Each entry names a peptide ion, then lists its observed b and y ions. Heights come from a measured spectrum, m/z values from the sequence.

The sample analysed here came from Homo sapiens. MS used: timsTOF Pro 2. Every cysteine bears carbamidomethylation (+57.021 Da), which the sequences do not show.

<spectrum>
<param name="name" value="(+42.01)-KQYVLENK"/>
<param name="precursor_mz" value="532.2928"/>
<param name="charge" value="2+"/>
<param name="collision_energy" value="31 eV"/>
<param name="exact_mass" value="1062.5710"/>
<peaks>
  <ion mz="561.303" abundance="74" ann="b4"/>
  <ion mz="602.351" abundance="64" ann="y5"/>
  <ion mz="674.387" abundance="41" ann="b5"/>
  <ion mz="765.414" abundance="62" ann="y6"/>
  <ion mz="893.473" abundance="100" ann="y7"/>
</peaks>
</spectrum>

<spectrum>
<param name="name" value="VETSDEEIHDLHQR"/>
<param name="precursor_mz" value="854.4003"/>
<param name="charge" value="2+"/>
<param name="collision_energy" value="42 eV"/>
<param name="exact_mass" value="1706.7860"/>
<peaks>
  <ion mz="303.178" abundance="67" ann="y2"/>
  <ion mz="440.236" abundance="91" ann="y3"/>
  <ion mz="532.225" abundance="59" ann="b5"/>
  <ion mz="553.320" abundance="13" ann="y4"/>
  <ion mz="668.347" abundance="57" ann="y5"/>
  <ion mz="805.406" abundance="47" ann="y6"/>
  <ion mz="903.394" abundance="94" ann="b8"/>
  <ion mz="918.490" abundance="100" ann="y7"/>
  <ion mz="1040.453" abundance="36" ann="b9"/>
  <ion mz="1047.533" abundance="76" ann="y8"/>
  <ion mz="1155.480" abundance="14" ann="b10"/>
  <ion mz="1176.576" abundance="62" ann="y9"/>
  <ion mz="1268.564" abundance="70" ann="b11"/>
  <ion mz="1291.603" abundance="9" ann="y10"/>
  <ion mz="1479.682" abundance="49" ann="y12"/>
  <ion mz="1608.725" abundance="8" ann="y13"/>
</peaks>
</spectrum>

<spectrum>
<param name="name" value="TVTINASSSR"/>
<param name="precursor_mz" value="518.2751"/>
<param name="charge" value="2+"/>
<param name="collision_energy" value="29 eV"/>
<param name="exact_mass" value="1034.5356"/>
<peaks>
  <ion mz="302.171" abundance="22" ann="b3"/>
  <ion mz="349.183" abundance="34" ann="y3"/>
  <ion mz="415.255" abundance="18" ann="b4"/>
  <ion mz="436.215" abundance="48" ann="y4"/>
  <ion mz="507.252" abundance="32" ann="y5"/>
  <ion mz="600.335" abundance="20" ann="b6"/>
  <ion mz="621.295" abundance="85" ann="y6"/>
  <ion mz="734.379" abundance="45" ann="y7"/>
  <ion mz="835.427" abundance="100" ann="y8"/>
</peaks>
</spectrum>

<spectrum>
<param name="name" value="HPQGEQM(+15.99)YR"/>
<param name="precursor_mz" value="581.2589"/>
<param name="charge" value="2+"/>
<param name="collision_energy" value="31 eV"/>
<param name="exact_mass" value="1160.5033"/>
<peaks>
  <ion mz="549.242" abundance="23" ann="b5"/>
  <ion mz="613.276" abundance="53" ann="y4"/>
  <ion mz="742.319" abundance="70" ann="y5"/>
  <ion mz="799.340" abundance="79" ann="y6"/>
  <ion mz="927.399" abundance="100" ann="y7"/>
  <ion mz="1024.452" abundance="52" ann="y8"/>
</peaks>
</spectrum>

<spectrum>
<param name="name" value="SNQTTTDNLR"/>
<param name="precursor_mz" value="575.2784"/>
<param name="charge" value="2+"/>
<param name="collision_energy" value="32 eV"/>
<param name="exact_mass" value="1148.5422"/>
<peaks>
  <ion mz="402.246" abundance="68" ann="y3"/>
  <ion mz="517.273" abundance="87" ann="y4"/>
  <ion mz="618.321" abundance="100" ann="y5"/>
  <ion mz="719.368" abundance="32" ann="y6"/>
  <ion mz="820.416" abundance="61" ann="y7"/>
  <ion mz="948.474" abundance="61" ann="y8"/>
</peaks>
</spectrum>